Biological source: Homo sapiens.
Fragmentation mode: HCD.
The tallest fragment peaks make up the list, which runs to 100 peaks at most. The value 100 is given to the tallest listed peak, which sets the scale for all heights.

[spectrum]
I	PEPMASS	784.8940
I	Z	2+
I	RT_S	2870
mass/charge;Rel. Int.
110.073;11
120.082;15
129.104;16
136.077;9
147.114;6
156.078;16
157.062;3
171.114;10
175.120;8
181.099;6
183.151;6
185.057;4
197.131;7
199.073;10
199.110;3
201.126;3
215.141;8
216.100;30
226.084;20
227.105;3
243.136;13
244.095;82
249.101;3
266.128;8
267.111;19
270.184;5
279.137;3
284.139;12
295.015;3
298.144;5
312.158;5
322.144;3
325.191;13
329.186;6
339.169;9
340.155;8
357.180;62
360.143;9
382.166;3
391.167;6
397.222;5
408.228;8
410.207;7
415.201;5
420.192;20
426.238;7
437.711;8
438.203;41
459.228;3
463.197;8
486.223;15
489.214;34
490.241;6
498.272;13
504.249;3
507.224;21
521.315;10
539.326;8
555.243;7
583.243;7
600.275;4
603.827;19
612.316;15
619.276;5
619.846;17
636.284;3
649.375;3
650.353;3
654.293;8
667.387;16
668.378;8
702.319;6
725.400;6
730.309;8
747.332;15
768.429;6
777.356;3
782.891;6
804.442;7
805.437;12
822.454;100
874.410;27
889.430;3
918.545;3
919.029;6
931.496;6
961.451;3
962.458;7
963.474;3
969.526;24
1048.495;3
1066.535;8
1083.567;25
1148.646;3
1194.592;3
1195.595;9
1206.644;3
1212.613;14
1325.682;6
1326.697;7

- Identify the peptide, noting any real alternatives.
  NELENFPLNTIQH - high, 99%

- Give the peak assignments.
  y7+ 822.454, b2+ 244.095, b3+ 357.180, a2+ 216.100, y9+ 1083.567, y8+ 969.526, b2-H2O+ 226.084, y2-NH3+ 267.111, y1+ 156.078, internal PLNTIQ 667.387, b4+ 486.223, b6+ 747.332, imm(F) 120.082, y5+ 612.316, y10+ 1212.613, internal EL 243.136, internal PLN 325.191, y4+ 498.272, y2+ 284.139, imm(H) 110.073, y10-NH3+ 1195.595, b3-H2O+ 339.169, b6-NH3+ 730.309, internal TI 215.141, y9-NH3+ 1066.535, y2-H2O+ 266.128, b3-NH3+ 340.155, internal PLNTI 539.326, b5-NH3+ 583.243, internal PLNT 426.238, internal TI-H2O 197.131, y7-H2O+ 804.442, y6+ 725.400, a3+ 329.186, internal ENF 391.167, y3+ 397.222, y10-H2O+ 1194.592, internal LENF 504.249

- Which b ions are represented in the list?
  b2, b3, b4 and b6.

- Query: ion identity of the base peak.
  You are looking at y7+ at m/z 822.454, which corresponds to the last 7 residues (PLNTIQH), charge 1+.

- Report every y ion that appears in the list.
  y1, y2, y3, y4, y5, y6, y7, y8, y9 and y10.

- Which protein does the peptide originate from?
  Epidermal growth factor receptor kinase substrate 8 (EPS8, Q12929), residues 123 to 135.